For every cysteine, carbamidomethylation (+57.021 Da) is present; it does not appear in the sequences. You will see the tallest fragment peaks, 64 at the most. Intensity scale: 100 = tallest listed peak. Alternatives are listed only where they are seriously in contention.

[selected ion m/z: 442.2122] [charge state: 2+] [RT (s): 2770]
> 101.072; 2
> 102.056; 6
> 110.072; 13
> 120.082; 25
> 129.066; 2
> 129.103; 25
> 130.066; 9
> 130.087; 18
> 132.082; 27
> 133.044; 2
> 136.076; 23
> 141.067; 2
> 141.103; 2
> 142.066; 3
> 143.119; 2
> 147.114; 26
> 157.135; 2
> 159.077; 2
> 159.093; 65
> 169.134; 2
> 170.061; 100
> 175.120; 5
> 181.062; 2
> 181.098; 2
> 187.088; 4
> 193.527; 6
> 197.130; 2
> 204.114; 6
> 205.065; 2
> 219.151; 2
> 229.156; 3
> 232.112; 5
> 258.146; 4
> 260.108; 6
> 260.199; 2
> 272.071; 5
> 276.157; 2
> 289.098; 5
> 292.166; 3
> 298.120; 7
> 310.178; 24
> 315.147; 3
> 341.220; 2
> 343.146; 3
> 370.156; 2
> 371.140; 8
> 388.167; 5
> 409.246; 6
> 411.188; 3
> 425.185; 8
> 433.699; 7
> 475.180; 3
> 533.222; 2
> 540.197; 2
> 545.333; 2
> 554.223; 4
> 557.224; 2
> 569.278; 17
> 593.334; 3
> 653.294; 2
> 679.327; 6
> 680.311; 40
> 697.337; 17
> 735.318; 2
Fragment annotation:
m/z 147.11: y1 +K
m/z 310.18: y2 +Y
m/z 409.25: y3 +V
m/z 569.28: y4 +C
m/z 697.34: y5 +Q
m/z 315.15: b2 +WQ
m/z 475.18: b3 +C
m/z 129.10: y1-H2O
m/z 130.09: y1-NH3
m/z 292.17: y2-H2O
m/z 680.31: y5-NH3
m/z 298.12: b2-NH3
m/z 557.22: b4-NH3
m/z 433.70: prec-NH3++
m/z 232.11: internal-CV-CO
m/z 260.11: internal-CV
m/z 289.10: internal-QC
m/z 388.17: internal-QCV
m/z 101.07: Imm-Q
m/z 133.04: Imm-C(cam)
m/z 136.08: Imm-Y
m/z 159.09: Imm-W
Leading candidate: WQCVYK (99%)
Calculated mass: 882.4058 Da
Mass error: +4.6 ppm
Share of listed intensity explained: 52%
Bonds covered: 5 of 5
Protein match: Calpain small subunit 2 (CAPNS2, Q96L46)
Position in protein: 154-159
Species: Homo sapiens
Residues the ladder does not order: none

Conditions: The sample derives from Homo sapiens. Sample details: material: saliva; clinical group: healthy. Protein cleavage by trypsin. Fragmented by HCD.